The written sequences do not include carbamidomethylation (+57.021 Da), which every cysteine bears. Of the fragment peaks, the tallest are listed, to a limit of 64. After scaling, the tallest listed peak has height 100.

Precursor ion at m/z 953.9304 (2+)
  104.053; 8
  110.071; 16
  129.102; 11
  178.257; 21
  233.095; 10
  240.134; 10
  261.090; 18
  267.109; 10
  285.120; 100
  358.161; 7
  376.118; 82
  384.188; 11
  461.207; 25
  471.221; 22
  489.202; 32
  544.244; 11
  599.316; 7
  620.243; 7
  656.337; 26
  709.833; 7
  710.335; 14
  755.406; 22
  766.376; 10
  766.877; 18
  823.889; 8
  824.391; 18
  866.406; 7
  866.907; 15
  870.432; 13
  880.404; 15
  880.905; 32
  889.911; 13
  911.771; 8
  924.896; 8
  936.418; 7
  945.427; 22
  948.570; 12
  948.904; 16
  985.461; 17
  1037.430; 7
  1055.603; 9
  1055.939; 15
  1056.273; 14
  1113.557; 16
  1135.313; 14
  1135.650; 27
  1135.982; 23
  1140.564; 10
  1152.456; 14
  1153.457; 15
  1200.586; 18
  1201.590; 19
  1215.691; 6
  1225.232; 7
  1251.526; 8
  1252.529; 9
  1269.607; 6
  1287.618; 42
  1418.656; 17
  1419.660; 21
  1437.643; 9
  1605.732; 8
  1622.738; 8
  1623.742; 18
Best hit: MEDLMSSKDDVGKSVHE
Reliability: high, 99%
Monoisotopic mass: 1905.8448 Da
Matched intensity: 64%
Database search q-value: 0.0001
From protein: Myosin-9 (MYH9, P35579)
Protein positions: 1506-1522
Species: Homo sapiens
Fragment matches: 104.053 is immonium M, 110.071 is immonium H, 233.095 is a(2), 261.090 is b(2), 267.109 is y(2)-H2O, 285.120 is y(2), 358.161 is int. EDL, 376.118 is b(3), 384.188 is y(3), 461.207 is a(4), 471.221 is y(4), 489.202 is b(4), 599.316 is y(5), 620.243 is b(5), 656.337 is y(6), 709.833 is y(13)^2, 755.406 is y(7), 766.376 is y(14)^2, 766.877 is y(14)^2 M+1, 823.889 is y(15)^2, 870.432 is y(8), 880.404 is b(16)^2, 985.461 is y(9), 1037.430 is b(9), 1113.557 is y(10), 1152.456 is b(10), 1153.457 is b(10) M+1, 1200.586 is y(11), 1201.590 is y(11) M+1, 1251.526 is b(11), 1252.529 is b(11) M+1, 1269.607 is y(12)-H2O, 1287.618 is y(12), 1418.656 is y(13), 1419.660 is y(13) M+1, 1622.738 is b(15)

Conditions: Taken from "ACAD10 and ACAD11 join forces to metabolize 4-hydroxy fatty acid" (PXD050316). Origin (species): Homo sapiens. Protein digestion was performed with Glu-C. Peptides were fragmented with HCD and the spectra were recorded on Orbitrap Fusion Lumos.